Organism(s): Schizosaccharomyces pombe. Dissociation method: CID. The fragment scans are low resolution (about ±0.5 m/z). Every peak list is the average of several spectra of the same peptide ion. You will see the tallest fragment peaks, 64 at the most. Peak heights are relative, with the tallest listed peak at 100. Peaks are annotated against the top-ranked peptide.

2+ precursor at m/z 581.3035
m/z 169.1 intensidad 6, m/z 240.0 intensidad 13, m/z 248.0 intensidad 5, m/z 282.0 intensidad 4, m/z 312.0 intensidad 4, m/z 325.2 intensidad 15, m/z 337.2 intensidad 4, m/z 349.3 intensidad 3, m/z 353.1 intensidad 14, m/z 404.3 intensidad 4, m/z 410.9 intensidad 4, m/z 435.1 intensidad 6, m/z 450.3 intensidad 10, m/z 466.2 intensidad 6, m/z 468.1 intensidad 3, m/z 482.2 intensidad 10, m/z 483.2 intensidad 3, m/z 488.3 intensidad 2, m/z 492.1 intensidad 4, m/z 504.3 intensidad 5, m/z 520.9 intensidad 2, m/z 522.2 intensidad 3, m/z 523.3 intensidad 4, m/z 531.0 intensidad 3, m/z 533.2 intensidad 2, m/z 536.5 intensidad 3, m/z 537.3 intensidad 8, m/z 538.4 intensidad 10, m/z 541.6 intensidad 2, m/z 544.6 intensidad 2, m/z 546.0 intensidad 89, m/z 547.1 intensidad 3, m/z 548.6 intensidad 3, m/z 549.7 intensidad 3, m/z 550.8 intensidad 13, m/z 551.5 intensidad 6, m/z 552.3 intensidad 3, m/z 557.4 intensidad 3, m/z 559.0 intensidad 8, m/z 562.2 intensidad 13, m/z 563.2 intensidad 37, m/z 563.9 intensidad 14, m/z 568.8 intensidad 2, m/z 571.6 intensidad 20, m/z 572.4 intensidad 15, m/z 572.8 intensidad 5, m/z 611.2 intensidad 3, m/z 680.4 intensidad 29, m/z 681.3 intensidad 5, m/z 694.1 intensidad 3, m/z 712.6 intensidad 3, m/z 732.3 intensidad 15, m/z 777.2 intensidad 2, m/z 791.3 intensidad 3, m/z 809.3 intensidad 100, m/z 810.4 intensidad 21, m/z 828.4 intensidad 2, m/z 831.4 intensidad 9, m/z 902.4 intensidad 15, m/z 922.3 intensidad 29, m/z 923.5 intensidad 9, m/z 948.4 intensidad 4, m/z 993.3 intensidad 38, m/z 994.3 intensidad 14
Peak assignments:
809.3,y7
546.0,y10++
993.3,y9
680.4,y6
922.3,y8
810.4,y7 isotope
325.2,a4
353.1,b4
994.3,y9 isotope
240.0,b3
450.3,y4
482.2,b5
169.1,b2
248.0,y2
681.3,y6 isotope
349.3,y3
791.3,y7-H2O
694.1,b7-H2O
611.2,b6
483.2,b5 isotope
533.2,y5-H2O
First choice: APAIEETTTTK
Confidence: confident
Elemental formula: C49H84N12O20
Calculated mass: 1160.5925 Da
Intensity explained: 59%
Bond coverage: 9 of 10
Protein: Uncharacterized protein C688.07c (SPAC688.07c, Q9P6L9)
Position in protein: 755-765
Species: Schizosaccharomyces pombe
Order not shown by the fragments: T10-K11